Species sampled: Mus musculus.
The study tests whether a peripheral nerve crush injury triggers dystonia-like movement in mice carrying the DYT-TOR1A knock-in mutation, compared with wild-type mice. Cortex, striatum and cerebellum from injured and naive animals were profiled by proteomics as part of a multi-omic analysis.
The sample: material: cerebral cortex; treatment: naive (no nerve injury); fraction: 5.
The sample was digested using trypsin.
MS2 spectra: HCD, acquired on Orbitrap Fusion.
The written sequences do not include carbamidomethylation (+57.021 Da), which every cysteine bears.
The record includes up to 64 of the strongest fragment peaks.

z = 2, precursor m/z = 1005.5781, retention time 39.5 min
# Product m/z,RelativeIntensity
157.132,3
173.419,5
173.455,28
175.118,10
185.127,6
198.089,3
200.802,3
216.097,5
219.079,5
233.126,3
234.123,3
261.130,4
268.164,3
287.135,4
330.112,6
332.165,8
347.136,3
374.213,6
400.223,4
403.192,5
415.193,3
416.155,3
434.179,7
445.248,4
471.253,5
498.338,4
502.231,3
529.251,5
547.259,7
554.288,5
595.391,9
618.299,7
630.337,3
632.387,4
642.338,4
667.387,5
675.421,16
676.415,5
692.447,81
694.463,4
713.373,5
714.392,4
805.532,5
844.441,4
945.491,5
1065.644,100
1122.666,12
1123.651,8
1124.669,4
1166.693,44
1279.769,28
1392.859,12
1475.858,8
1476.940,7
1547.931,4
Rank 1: ALSQAM(+15.99)LLTPYLPPPLLR
Confidence: 99%
Error: +1.6 ppm
Share of listed intensity explained: 70%
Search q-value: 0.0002
Taxon: Mus musculus
Observed mass: 2009.142 Da
Peak identities: 1065.644 -> y9+, 692.447 -> y6+, 1166.693 -> y10+, 1279.769 -> y11+, 675.421 -> y6-NH3+, 1392.859 -> y12+, 175.118 -> y1+, 595.391 -> y5+, 332.165 -> internal AM(+15.99)L, 618.299 -> b6+, 374.213 -> internal M(+15.99)LL, 185.127 -> b2+, 219.079 -> internal AM(+15.99), 471.253 -> b5+, 713.373 -> b7-H2O+, 805.532 -> y7+, 554.288 -> b6-CH4SO+, 216.097 -> internal SQ, 945.491 -> b9+, 287.135 -> internal SQA, 400.223 -> b4+, 445.248 -> internal AM(+15.99)LL, 498.338 -> y4+, 157.132 -> a2+, 347.136 -> internal QAM(+15.99)